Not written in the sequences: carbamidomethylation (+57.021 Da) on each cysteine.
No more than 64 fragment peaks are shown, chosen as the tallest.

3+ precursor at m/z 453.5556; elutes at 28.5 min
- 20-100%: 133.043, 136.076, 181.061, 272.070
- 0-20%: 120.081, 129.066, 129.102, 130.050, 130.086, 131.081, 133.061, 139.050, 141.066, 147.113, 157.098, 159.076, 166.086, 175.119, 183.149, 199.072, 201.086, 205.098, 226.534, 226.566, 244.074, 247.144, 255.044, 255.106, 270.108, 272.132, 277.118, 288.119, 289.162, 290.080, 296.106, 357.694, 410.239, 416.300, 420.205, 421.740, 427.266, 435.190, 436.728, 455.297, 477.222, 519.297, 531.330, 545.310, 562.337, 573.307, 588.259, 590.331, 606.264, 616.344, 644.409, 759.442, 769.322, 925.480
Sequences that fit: {"KIANYYEGMNR": "confident, 99%"}
PTMs: none
Calculated monoisotopic mass: 1357.6449 Da
Error: +0.1 ppm
Cleavages seen: 7 of 10
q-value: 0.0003
Protein: Type II secretory pathway, component PulF (Ferpe_1670, H9UDY5)
Position in protein: 162-172
Species: Fervidobacterium pennivorans
Precursor neutral mass: 1357.645 Da
Residues the ladder does not order: K1-N4
Fragment matches: y1 at 175.119; y2 at 289.162; y3 at 420.205; y4 at 477.222; y5 at 606.264; y6 at 769.322; b4 at 427.266; b5 at 590.331; y2-NH3 at 272.132; y5-H2O at 588.259; b4-NH3 at 410.239; b5-NH3 at 573.307; a5 at 562.337; Y immonium at 136.076

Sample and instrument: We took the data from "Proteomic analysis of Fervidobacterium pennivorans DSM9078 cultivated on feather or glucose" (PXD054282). This sample is of Fervidobacterium pennivorans DSM 9078 origin. The sample: strain: DSM 9078; genome: CP003260. The protease used was trypsin. The instrument in this experiment was Orbitrap Exploris 480.